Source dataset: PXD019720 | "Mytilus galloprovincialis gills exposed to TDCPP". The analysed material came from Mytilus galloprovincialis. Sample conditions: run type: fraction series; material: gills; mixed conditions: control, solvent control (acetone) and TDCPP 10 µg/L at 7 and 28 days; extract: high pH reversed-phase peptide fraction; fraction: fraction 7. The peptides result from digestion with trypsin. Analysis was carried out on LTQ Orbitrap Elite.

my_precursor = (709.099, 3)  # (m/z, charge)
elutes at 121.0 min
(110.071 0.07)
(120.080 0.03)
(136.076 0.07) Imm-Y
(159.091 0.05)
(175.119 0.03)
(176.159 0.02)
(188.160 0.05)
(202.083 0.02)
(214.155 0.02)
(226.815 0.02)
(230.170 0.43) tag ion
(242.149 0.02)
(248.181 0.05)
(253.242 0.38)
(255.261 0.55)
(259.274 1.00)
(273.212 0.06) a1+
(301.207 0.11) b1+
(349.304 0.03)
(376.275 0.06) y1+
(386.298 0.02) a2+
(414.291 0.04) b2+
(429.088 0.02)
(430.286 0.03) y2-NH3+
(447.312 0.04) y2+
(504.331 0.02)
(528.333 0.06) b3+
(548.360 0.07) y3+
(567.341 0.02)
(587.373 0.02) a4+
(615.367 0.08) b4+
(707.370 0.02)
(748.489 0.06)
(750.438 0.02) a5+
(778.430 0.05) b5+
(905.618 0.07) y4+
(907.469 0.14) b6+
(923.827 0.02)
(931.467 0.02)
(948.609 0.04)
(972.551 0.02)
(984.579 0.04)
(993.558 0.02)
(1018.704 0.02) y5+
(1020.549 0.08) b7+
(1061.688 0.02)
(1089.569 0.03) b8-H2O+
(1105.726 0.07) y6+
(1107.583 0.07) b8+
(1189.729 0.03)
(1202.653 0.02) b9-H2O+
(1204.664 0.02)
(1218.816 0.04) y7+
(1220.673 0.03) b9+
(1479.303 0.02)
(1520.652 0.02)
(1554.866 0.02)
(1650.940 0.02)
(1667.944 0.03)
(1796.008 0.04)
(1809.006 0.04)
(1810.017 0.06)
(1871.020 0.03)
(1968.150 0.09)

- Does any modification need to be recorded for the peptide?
  Yes, the peptide has a TMT 6/10/11-plex tag on the N-terminus, a TMT 6/10/11-plex tag on K10 and a TMT 6/10/11-plex tag on K13.

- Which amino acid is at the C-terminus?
  Residue: lysine (K).

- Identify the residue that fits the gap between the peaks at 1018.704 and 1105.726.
  Gap: 87.022 | Match: serine (S) | Residue mass: 87.032

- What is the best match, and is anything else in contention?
  (tmt)-ALNSYELSIK(tmt)TAK(tmt) (0.99)

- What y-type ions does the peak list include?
  y1, y2, y3, y4, y5, y6 and y7.

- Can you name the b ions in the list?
  b1, b2, b3, b4, b5, b6, b7, b8 and b9.

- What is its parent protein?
  Large ribosomal subunit protein uL29 (MGAL_10B068242, A0A8B6EN17), residues 94 to 106.